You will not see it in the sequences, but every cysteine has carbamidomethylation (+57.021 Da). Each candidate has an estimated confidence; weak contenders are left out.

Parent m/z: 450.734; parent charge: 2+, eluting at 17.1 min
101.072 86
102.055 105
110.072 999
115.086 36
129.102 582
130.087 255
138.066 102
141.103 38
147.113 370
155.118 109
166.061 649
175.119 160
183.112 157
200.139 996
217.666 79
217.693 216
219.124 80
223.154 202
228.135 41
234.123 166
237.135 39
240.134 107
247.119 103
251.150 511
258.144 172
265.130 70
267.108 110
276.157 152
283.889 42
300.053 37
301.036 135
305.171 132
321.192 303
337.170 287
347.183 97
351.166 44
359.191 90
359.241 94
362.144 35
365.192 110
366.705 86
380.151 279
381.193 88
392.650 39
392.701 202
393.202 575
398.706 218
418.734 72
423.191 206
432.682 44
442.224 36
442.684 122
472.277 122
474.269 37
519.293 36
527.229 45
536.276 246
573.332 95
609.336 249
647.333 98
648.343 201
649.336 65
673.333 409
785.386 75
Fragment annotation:
y1 +K: 147.113
y2 +E: 276.157
y3 +M[Oxidation]: 423.191
y4 +I: 536.276
y5 +H: 673.333
y5++: 337.170
b2 +NI: 228.135
b3 +H: 365.192
y1-H2O: 129.102
y1-NH3: 130.087
y2-H2O: 258.144
y3-CH4SO: 359.191
y4-CH4SO: 472.277
y5-CH4SO: 609.336
y5-CH4SO++: 305.171
b3-H2O: 347.183
a2: 200.139
parent-CH4SO++: 418.734
parent-NH3++: 442.224
int HIM[Oxidation]E: 527.229
imm(E): 102.055
imm(H): 110.072
Proposed peptides:
#1 NIHIM[Oxidation]EK, 0.99
Formula: C38H65N11O12S
Explained intensity: 49%
From protein: Serum paraoxonase/lactonase 3 (PON3, Q15166)
Protein positions: 243-249
Organism: Homo sapiens
Order not shown by the fragments: N1-I2

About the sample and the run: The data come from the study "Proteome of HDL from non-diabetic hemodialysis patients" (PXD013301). Species: Homo sapiens. Conditions of this sample: material: HDL from plasma; clinical group: healthy control (potential kidney donor). Cleavage enzyme: trypsin. The mass spectrometer used for acquisition was Q Exactive.